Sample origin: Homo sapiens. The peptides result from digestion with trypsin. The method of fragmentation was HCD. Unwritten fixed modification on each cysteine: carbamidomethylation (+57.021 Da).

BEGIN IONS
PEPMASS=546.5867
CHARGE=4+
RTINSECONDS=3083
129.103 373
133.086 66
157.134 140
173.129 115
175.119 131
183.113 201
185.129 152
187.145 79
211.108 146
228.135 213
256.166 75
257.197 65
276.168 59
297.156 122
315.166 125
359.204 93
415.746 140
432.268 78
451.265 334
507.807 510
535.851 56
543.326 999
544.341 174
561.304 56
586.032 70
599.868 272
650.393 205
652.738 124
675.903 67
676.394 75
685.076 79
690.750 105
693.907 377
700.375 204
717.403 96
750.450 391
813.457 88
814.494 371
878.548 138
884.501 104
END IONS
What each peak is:
mz,ion
175.119,y1
276.168,y2
432.268,y3
717.403,y6
359.204,y6++
415.746,y7++
451.265,y8++
507.807,y9++
543.326,y10++
599.868,y11++
650.393,y12++
693.907,y13++
750.450,y14++
814.494,y15++
878.548,y16++
586.032,y16+++
652.738,y18+++
690.750,y19+++
228.135,b2
315.166,b3
700.375,y6-NH3
813.457,y7-NH3
884.501,y8-NH3
211.108,b2-NH3
297.156,b3-H2O
157.134,int(IA-CO)
185.129,int(IA)
256.166,int(ALA)
257.197,int(KK)
Potential peptides:
- LNSIKKLSTIALALGVERTR (high, 99%)
Precursor error: +0.7 ppm; Share of listed intensity explained: 82%; Bond coverage: 17 of 19; Precursor neutral mass: 2182.318 Da